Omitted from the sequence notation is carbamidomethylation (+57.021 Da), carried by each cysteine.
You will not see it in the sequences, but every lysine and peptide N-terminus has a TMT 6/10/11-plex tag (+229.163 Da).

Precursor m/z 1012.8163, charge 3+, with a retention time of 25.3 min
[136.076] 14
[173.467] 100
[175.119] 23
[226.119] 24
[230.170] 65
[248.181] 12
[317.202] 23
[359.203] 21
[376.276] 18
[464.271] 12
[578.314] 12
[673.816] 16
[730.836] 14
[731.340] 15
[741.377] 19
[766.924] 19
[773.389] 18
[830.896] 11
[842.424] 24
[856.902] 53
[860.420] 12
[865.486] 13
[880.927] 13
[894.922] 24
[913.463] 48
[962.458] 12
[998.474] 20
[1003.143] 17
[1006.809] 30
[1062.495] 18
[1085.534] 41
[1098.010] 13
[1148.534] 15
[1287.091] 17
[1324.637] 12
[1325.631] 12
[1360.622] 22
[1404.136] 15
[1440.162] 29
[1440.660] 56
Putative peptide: no reliable match
Precursor neutral mass: 3035.427 Da

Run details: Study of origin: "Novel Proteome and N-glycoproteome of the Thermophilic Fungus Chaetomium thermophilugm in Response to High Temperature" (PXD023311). Organism: Thermochaetoides thermophila. Digested with trypsin. Setup: Q Exactive Plus, HCD.